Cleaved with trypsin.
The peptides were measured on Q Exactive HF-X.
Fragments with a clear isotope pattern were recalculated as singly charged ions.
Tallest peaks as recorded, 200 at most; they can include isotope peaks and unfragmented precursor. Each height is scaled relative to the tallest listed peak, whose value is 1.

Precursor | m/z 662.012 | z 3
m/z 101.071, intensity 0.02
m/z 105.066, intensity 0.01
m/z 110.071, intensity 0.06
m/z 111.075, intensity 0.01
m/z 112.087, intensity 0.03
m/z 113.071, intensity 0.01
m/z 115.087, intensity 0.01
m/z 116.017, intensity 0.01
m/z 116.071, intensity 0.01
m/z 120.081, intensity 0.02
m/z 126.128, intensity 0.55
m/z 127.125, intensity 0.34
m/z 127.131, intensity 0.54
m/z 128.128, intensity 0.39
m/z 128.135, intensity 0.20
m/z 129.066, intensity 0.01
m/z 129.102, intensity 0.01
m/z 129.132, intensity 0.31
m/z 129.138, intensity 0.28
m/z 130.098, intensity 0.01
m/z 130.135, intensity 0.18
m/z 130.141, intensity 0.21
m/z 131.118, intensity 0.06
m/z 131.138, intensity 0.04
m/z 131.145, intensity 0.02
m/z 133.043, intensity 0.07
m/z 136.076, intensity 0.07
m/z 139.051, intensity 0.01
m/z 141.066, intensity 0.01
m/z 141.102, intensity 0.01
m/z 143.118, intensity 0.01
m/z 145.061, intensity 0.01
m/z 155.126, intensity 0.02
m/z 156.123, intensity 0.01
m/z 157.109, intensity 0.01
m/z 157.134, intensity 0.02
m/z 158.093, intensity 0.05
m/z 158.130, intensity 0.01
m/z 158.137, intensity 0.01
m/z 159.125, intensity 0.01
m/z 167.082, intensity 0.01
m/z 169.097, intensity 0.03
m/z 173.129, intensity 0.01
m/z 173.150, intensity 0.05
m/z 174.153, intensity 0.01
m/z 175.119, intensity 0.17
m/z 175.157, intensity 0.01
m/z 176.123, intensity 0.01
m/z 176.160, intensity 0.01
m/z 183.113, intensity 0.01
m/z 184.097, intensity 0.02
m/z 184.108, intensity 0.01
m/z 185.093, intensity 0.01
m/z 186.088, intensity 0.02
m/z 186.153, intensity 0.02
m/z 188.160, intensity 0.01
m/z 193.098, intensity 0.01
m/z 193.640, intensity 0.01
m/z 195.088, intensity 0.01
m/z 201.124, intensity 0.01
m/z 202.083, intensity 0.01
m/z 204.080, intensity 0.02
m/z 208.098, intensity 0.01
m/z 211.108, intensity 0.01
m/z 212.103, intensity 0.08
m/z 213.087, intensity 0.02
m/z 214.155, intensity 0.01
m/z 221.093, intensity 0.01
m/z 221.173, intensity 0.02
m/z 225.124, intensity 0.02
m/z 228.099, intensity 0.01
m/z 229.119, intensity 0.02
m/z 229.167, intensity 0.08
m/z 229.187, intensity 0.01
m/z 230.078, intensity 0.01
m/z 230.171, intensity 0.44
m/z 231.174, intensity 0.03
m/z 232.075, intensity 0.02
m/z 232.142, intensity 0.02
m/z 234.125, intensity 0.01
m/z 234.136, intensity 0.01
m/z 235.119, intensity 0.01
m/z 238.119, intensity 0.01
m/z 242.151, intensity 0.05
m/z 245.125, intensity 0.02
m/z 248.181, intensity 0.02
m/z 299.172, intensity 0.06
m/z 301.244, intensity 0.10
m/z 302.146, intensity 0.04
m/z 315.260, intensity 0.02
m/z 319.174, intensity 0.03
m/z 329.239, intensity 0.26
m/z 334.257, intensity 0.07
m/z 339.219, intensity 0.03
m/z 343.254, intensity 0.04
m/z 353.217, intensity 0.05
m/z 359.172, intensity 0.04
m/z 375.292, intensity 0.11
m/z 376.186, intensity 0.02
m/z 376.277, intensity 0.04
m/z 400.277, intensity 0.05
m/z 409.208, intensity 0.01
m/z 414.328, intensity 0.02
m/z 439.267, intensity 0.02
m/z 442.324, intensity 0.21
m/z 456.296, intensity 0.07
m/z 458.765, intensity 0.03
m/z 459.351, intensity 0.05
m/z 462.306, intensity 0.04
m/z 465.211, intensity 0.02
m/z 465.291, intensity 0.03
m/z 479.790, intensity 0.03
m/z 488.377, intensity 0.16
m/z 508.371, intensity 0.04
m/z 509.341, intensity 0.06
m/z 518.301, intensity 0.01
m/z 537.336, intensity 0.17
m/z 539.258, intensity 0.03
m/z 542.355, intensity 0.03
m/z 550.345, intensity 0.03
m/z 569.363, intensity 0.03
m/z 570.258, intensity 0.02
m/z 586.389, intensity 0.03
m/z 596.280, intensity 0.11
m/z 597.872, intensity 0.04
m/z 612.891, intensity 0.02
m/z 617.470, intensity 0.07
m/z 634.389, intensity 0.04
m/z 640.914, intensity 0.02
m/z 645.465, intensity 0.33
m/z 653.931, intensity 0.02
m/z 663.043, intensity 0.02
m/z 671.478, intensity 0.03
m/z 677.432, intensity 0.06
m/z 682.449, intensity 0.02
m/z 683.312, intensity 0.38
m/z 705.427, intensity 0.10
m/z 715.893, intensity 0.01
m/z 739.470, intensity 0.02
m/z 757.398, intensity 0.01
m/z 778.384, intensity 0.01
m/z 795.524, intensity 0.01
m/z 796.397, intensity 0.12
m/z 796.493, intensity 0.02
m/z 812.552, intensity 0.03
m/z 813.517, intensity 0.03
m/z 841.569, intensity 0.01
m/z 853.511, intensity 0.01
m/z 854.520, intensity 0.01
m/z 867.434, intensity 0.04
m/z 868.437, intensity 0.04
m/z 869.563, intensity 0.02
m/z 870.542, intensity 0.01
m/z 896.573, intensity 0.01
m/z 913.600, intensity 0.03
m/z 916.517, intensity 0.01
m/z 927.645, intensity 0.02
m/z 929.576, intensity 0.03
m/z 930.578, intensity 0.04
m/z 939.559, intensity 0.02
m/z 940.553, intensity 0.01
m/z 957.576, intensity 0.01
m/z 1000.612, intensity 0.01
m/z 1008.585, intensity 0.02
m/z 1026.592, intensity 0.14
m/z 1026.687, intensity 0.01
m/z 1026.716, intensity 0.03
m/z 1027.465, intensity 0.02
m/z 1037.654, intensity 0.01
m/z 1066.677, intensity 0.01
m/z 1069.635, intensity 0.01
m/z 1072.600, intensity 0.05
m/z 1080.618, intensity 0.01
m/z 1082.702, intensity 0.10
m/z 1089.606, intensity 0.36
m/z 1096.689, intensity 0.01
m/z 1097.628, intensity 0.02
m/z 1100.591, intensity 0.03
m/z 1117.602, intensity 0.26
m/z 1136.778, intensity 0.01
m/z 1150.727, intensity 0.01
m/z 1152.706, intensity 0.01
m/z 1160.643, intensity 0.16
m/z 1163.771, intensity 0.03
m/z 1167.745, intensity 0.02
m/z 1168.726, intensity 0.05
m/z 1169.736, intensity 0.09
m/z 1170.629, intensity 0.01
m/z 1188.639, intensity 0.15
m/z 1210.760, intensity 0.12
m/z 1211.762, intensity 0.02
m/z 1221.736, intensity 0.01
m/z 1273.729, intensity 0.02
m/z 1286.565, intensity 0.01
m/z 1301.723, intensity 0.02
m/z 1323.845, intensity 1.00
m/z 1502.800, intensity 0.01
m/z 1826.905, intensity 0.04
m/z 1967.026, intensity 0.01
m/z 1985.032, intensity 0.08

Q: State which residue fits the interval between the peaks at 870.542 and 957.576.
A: The spacing of 87.034 matches serine (S), whose residue mass is 87.032.

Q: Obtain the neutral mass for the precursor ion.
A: It is 1983.014 Da, since (m/z − 1.00728) × 3 gives that value.

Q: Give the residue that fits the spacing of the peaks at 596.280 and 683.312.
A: A gap of 87.032 fits serine (S), residue mass 87.032.

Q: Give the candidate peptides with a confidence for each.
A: [+229.1629]-RISIGGGSC[+57.0215]AISGGYGSR
Est. probability: 99%

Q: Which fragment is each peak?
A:
112.087 → immonium R-NH3
126.128 → tag reporter
127.125 → tag reporter
127.131 → tag reporter
128.128 → tag reporter
128.135 → tag reporter
129.132 → tag reporter
129.138 → tag reporter
130.135 → tag reporter
130.141 → tag reporter
131.138 → tag reporter
131.145 → tag reporter
133.043 → immonium C(cam)
136.076 → immonium Y
157.109 → y1-H2O
158.093 → y1-NH3
175.119 → y1
176.123 → y1 iso1
193.640 → b1 2+
202.083 → GGS internal
230.171 → whole tag
231.174 → whole tag iso1
245.125 → y2-NH3
302.146 → y3-NH3
319.174 → y3
465.211 → y4-NH3
539.258 → y5
569.363 → b3-NH3
586.389 → b3
596.280 → y6
682.449 → b4-NH3
683.312 → y7
739.470 → b5-NH3
778.384 → y8-H2O
796.397 → y8
796.493 → b6-NH3
813.517 → b6
853.511 → b7-NH3
867.434 → y9
870.542 → b7
929.576 → a8
930.578 → a8 iso1
939.559 → b8-H2O
957.576 → b8
1027.465 → y10
1089.606 → a9
1117.602 → b9
1160.643 → a10
1170.629 → b10-H2O
1188.639 → b10
1273.729 → a11
1301.723 → b11
1502.800 → b14

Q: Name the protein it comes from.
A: Keratin, type II cytoskeletal 6A (KRT6A, P02538), residues 69 to 86; number of other genes with the same peptide: 2.

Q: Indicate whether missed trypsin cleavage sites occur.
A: 1 left uncut: after R1.

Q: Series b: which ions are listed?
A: b1, b3, b6, b7, b8, b9, b10, b11 and b14.

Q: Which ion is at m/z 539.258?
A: At m/z 539.258 the ion is y5, which denotes the last 5 residues (GYGSR), charge 1+.